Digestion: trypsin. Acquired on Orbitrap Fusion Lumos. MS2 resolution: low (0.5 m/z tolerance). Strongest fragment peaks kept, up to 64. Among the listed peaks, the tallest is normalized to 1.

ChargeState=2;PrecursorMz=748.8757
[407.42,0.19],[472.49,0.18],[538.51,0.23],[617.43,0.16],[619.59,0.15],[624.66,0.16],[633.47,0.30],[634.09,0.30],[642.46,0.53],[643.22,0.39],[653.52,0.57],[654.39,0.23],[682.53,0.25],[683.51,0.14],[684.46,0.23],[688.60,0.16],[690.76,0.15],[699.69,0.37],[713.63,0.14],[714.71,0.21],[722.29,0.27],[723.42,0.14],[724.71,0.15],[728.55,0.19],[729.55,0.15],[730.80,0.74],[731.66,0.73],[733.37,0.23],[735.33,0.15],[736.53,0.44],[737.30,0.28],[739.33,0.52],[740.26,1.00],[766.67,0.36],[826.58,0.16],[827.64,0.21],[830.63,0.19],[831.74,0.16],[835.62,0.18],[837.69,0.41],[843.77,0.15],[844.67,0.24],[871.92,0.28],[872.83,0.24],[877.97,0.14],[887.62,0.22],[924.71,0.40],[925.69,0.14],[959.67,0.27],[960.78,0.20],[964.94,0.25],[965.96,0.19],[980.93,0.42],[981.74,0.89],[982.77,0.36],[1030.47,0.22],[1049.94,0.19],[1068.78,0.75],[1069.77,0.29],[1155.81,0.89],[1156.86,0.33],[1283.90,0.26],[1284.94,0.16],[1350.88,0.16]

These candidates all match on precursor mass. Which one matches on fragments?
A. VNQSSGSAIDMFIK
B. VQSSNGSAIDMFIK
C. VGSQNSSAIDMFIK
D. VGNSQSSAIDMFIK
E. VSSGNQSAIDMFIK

The answer is A, VNQSSGSAIDMFIK.

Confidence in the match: firm
Peaks accounted for: 407.42 (y_3), 538.51 (y_4), 642.46 (b_7-H2O or y_12^2+), 653.52 (y_5), 654.39 (y_5 M+1), 699.69 (y_13^2+), 740.26 (p-H2O^2+), 766.67 (y_6), 826.58 (b_9-H2O), 827.64 (b_9-NH3), 837.69 (y_7), 844.67 (b_9), 924.71 (y_8), 925.69 (y_8 M+1), 959.67 (b_10), 960.78 (b_10 M+1), 981.74 (y_9), 982.77 (y_9 M+1), 1068.78 (y_10), 1069.77 (y_10 M+1), 1155.81 (y_11), 1156.86 (y_11 M+1), 1283.90 (y_12), 1284.94 (y_12 M+1), 1350.88 (b_13)